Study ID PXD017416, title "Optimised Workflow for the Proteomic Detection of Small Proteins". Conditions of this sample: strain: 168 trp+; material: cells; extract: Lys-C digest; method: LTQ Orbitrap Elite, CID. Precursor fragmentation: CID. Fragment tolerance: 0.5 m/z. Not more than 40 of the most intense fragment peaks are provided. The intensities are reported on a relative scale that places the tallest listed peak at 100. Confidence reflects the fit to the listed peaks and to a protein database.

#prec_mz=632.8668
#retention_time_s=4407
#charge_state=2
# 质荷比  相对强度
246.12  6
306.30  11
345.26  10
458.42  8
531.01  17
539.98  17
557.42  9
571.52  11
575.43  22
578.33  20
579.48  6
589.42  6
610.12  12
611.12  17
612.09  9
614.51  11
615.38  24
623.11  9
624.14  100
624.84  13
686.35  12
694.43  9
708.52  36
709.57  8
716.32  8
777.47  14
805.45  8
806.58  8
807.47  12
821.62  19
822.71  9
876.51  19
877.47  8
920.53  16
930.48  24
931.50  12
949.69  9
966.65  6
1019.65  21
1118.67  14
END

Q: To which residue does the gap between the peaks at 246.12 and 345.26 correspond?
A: That is a gap of 99.14, so it matches valine (V) (residue mass 99.07).

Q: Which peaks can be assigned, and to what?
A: y2 = 246.12 | y3 = 345.26 | y4 = 458.42 | y5 = 571.52 | y6 = 708.52 | y7 = 821.62 | y8 = 949.69 | y9^2 = 539.98 | y10^2 = 575.43 | b5 = 557.42 | b6 = 694.43 | b7 = 807.47 | b8 = 920.53 | b9 = 1019.65 | b10 = 1118.67 | y9-H2O^2 = 531.01 | p-H2O^2 = 624.14 | y6 iso1 = 709.57 | y7 iso1 = 822.71

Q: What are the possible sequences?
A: DAEQLHIIVVK (confident, 99%)

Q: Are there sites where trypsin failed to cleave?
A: Zero.